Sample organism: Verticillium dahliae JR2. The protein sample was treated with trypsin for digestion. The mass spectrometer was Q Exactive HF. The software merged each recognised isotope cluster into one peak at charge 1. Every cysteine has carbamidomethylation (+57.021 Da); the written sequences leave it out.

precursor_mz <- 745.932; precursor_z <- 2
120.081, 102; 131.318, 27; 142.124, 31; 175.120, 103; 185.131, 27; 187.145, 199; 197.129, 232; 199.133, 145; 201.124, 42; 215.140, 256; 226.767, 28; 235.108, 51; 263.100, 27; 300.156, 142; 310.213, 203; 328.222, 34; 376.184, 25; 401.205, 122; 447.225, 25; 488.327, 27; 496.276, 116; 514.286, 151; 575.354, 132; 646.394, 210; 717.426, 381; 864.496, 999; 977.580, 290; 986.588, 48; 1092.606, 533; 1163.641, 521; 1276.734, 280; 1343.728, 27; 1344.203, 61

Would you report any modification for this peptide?
No, none.

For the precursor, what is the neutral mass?
1489.849 Da. Working: subtract the proton mass 1.00728 from the m/z, then multiply by 2.

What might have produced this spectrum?
ITLADIFAASILSR - high, 99%

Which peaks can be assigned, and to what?
864.50 is y8 | 1092.61 is y10 | 1163.64 is y11 | 717.43 is y7 | 977.58 is y9 | 1276.73 is y12 | 215.14 is b2 | 197.13 is b2-H2O | 646.39 is y6 | 310.21 is b3-H2O | 187.15 is a2 | 514.29 is b5 | 300.16 is internal LAD | 575.35 is y5 | 401.21 is internal TLAD | 496.28 is b5-H2O | 175.12 is y1 | 120.08 is F immonium | 201.12 is internal SI | 328.22 is b3 | 488.33 is y4 | 185.13 is internal LA | 447.23 is internal ADIF

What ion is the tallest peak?
The ion at m/z 864.496 is y8, corresponding to the last 8 residues (FAASILSR), charge 1+.

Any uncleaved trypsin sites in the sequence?
It has none.

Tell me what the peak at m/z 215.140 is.
For m/z 215.140, the assignment is b2: the first 2 residues (IT), charge 1+.